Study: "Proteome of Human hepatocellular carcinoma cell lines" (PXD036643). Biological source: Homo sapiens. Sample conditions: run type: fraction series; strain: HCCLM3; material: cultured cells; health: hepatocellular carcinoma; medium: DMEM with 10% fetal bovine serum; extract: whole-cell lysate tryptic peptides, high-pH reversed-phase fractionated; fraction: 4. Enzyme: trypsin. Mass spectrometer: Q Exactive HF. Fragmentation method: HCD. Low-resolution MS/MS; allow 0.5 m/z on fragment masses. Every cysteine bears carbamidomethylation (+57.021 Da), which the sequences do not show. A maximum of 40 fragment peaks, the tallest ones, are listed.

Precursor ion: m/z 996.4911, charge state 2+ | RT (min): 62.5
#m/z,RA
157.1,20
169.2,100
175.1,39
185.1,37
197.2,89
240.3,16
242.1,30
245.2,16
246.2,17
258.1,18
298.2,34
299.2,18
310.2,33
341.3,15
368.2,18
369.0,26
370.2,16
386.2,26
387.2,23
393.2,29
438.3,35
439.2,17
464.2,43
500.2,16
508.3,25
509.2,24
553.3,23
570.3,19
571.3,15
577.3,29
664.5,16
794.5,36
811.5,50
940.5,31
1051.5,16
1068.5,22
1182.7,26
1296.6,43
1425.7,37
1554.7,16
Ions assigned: 175.1: y1+ +R, 246.2: y2+ +A, 393.2: y3+ +F, 464.2: y4+ +A, 577.3: y5+ +I, 811.5: y7+ +SF, 940.5: y8+ +E, 1068.5: y9+ +Q, 1182.7: y10+ +N, 1296.6: y11+ +N, 1425.7: y12+ +E, 1554.7: y13+ +E, 197.2: b2+ +PV, 310.2: b3+ +L, 438.3: b4+ +Q, 157.1: y1-H2O+, 1051.5: y9-NH3+, 169.2: a2+
Candidate: PVLQEENNQESFIAFAR
Confidence: almost certain
Mods: none | Elemental formula: C88H134N24O29 | Theoretical neutral mass: 1990.9749 Da | Mass error: -3.6 ppm | Explained intensity: 58% | Bond coverage: 14 of 16 | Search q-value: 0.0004 | From protein: Elongation factor-like GTPase 1 (EFL1, Q7Z2Z2) | Residues: 494-510 | Organism: Homo sapiens